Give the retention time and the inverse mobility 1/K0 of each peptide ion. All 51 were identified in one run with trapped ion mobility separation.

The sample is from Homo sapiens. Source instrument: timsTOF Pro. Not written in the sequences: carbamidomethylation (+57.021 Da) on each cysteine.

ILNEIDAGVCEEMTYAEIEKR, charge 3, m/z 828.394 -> 1/K0 1.047, RT 72.2 min
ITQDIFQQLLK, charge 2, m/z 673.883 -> 1/K0 1.008, RT 81.1 min
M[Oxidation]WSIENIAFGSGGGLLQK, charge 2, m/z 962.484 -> 1/K0 1.164, RT 89.2 min
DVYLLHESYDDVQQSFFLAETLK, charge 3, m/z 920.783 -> 1/K0 1.118, RT 100.2 min
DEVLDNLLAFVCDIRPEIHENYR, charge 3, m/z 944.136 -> 1/K0 1.032, RT 104.9 min
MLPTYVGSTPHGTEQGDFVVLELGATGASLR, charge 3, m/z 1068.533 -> 1/K0 1.296, RT 86.9 min
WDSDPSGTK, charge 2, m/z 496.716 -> 1/K0 0.810, RT 20.1 min
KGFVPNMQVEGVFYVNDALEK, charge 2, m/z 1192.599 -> 1/K0 1.318, RT 79.6 min
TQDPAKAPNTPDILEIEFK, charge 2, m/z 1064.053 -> 1/K0 1.243, RT 70.0 min
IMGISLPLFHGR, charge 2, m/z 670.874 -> 1/K0 1.004, RT 77.8 min
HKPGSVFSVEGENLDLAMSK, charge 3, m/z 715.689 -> 1/K0 0.923, RT 57.7 min
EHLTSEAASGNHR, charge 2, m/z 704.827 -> 1/K0 1.000, RT 3.8 min
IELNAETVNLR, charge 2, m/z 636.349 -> 1/K0 0.949, RT 54.1 min
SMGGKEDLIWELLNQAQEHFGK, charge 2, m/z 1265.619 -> 1/K0 1.299, RT 96.0 min
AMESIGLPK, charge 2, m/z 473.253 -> 1/K0 0.819, RT 44.4 min
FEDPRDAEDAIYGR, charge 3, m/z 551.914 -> 1/K0 0.817, RT 50.2 min
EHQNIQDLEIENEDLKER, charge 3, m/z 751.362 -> 1/K0 0.980, RT 43.6 min
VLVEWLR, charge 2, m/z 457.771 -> 1/K0 0.830, RT 64.2 min
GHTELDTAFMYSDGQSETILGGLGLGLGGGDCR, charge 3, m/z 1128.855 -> 1/K0 1.087, RT 95.3 min
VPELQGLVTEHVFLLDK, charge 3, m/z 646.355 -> 1/K0 0.903, RT 84.8 min
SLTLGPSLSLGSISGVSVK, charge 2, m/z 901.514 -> 1/K0 1.158, RT 83.7 min
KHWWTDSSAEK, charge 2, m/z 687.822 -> 1/K0 0.950, RT 22.1 min
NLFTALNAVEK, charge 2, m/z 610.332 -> 1/K0 0.909, RT 69.1 min
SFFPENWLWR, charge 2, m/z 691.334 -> 1/K0 0.966, RT 92.7 min
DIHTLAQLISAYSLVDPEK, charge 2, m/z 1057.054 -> 1/K0 1.230, RT 102.3 min
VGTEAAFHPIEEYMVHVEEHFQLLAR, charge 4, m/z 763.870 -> 1/K0 0.971, RT 96.2 min
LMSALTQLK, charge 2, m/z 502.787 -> 1/K0 0.870, RT 50.2 min
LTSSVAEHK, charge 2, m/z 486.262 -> 1/K0 0.824, RT 3.5 min
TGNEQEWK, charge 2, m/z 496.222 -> 1/K0 0.817, RT 14.5 min
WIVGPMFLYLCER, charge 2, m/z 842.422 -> 1/K0 1.072, RT 101.4 min
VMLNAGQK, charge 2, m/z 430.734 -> 1/K0 0.789, RT 20.8 min
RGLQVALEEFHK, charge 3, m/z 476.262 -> 1/K0 0.800, RT 43.0 min
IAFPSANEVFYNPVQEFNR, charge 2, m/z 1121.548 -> 1/K0 1.249, RT 89.1 min
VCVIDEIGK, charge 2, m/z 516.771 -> 1/K0 0.860, RT 46.9 min
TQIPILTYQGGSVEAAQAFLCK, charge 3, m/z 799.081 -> 1/K0 1.074, RT 89.2 min
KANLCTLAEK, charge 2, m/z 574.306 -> 1/K0 0.892, RT 22.9 min
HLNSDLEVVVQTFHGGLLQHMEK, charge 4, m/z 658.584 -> 1/K0 0.931, RT 78.0 min
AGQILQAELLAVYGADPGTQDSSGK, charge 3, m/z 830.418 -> 1/K0 1.067, RT 83.4 min
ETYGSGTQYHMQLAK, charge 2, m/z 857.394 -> 1/K0 1.109, RT 35.9 min
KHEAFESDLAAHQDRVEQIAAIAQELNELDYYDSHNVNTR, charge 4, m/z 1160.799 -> 1/K0 1.219, RT 79.8 min
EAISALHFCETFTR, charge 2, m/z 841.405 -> 1/K0 1.108, RT 60.5 min
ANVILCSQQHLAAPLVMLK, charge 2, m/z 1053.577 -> 1/K0 1.302, RT 73.8 min
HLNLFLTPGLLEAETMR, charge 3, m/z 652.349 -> 1/K0 0.957, RT 87.1 min
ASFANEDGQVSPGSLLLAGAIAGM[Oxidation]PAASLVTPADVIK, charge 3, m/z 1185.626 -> 1/K0 1.166, RT 108.2 min
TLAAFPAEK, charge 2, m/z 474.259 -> 1/K0 0.840, RT 39.1 min
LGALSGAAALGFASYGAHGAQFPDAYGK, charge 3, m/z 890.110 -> 1/K0 1.123, RT 77.5 min
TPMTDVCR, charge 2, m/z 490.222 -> 1/K0 0.853, RT 24.9 min
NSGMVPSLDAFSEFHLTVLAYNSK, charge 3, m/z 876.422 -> 1/K0 0.982, RT 97.2 min
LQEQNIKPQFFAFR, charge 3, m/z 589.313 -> 1/K0 0.837, RT 62.3 min
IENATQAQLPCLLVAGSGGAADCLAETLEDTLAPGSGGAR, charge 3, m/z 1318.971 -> 1/K0 1.213, RT 107.5 min
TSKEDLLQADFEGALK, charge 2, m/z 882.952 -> 1/K0 1.118, RT 62.9 min